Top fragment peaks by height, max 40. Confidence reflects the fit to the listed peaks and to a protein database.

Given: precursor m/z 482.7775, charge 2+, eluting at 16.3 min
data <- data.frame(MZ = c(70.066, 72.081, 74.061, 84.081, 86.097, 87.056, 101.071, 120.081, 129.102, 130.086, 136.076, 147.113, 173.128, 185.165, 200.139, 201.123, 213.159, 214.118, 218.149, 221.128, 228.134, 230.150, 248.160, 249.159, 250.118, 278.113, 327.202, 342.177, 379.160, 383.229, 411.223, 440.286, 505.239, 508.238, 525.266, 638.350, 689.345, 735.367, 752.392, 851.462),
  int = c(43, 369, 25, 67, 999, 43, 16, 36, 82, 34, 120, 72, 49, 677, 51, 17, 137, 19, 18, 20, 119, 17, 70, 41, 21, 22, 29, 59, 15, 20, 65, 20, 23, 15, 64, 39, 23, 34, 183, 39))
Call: LVNLNYTK
ID confidence: 0.99
Modified residues: none
Chemical formula: C44H73N11O13
Backbone bonds with an ion: 7 of 7
Protein: Metal dependent phosphohydrolase (Cthe_0898, A3DDV3)
Residues: 44-51
Peak identities: 147.11 = y(1) +K | 248.16 = y(2) +T | 411.22 = y(3) +Y | 525.27 = y(4) +N | 638.35 = y(5) +L | 752.39 = y(6) +N | 851.46 = y(7) +V | 213.16 = b(2) +LV | 327.20 = b(3) +N | 440.29 = b(4) +L | 129.10 = y(1)-H2O | 130.09 = y(1)-NH3 | 230.15 = y(2)-H2O | 508.24 = y(4)-NH3 | 735.37 = y(6)-NH3 | 185.17 = a(2) | 200.14 = internal-NL-CO | 214.12 = internal-VN | 228.13 = internal-NL | 250.12 = internal-NY-CO | 278.11 = internal-NY | 342.18 = internal-NLN | 379.16 = internal-NYT | 505.24 = internal-NLNY | 72.08 = Imm-V | 74.06 = Imm-T | 84.08 = Imm-K-NH3 | 86.10 = Imm-L/I | 87.06 = Imm-N | 136.08 = Imm-Y

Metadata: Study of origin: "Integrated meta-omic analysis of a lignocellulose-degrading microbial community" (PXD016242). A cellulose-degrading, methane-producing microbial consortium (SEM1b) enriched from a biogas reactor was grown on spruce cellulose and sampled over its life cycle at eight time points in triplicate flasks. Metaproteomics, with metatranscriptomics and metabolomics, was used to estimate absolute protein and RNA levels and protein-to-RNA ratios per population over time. Experimental condition: organism: SEM1b microbial consortium (Ruminiclostridium thermocellum, Coprothermobacter proteolyticus, Methanothermobacter thermautotrophicus and others); material: cells from culture; medium: spruce cellulose medium; time: 13 h. The protease used was trypsin. The peptide ions were fragmented by HCD; the mass spectrometer was Q Exactive.